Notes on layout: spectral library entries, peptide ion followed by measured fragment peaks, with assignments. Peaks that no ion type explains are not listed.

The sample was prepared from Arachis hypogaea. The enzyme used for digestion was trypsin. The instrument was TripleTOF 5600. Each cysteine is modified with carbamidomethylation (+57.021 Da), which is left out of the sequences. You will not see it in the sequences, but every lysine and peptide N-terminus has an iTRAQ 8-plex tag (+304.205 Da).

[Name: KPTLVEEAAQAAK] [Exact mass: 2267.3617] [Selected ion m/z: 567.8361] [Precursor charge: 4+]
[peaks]
(305.213 47.0) (whole tag), (369.255 33.1) (b1 2+),
(434.278 20.2) (y1-NH3), (451.323 100.0) (y1),
(522.355 86.9) (y2), (574.375 43.8) (b5 2+),
(593.385 57.6) (y3), (703.403 15.4) (b7 2+),
(721.449 17.6) (y4), (737.503 33.2) (b1),
(738.932 33.1) (b8 2+), (774.473 14.9) (b9 2+),
(917.604 24.1) (b3-H2O), (935.612 40.1) (b3),
(1048.691 66.9) (b4), (1147.789 35.1) (b5),
(1276.804 55.1) (b6), (1405.869 88.1) (b7),
(1459.810 18.0) (b8-NH3), (1529.906 22.4) (b9-H2O)
Confidence in the match: 0.99

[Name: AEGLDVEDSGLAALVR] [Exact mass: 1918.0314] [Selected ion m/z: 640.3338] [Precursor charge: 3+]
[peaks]
(102.057 19.0) (immonium E), (175.120 39.4) (y1),
(305.215 32.6) (whole tag), (376.246 98.4) (b1),
(387.276 23.2) (y3), (458.306 39.4) (y4),
(505.290 53.0) (b2), (529.340 34.2) (y5),
(562.326 23.2) (b3), (642.438 17.9) (y6),
(699.442 39.9) (y7), (786.477 29.9) (y8),
(790.412 100.0) (b5), (889.497 36.6) (b6),
(901.510 41.5) (y9), (1030.552 28.4) (y10)
Confidence in the match: 0.99

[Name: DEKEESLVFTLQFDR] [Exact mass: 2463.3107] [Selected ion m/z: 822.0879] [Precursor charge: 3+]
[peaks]
(158.093 18.7) (y1-NH3), (175.120 100.0) (y1),
(420.185 15.5) (y3-NH3), (420.244 85.7) (b1),
(521.276 13.6) (a2), (548.237 13.6) (y4-NH3),
(549.291 22.1) (b2), (565.272 30.8) (y4),
(620.340 17.1) (b5 2+), (678.363 22.1) (y5),
(711.378 13.6) (b7-H2O 2+), (720.401 25.6) (b7 2+),
(779.410 34.3) (y6), (843.474 16.6) (b9 2+),
(926.498 34.2) (y7), (1025.562 34.4) (y8),
(1138.678 22.0) (y9), (1225.670 17.1) (y10),
(1308.681 20.3) (b6-H2O), (1326.721 15.2) (b6),
(1337.709 12.8) (y11-NH3), (1354.739 15.4) (y11),
(1483.697 14.0) (y12), (1538.848 28.8) (b8)
Confidence in the match: 0.99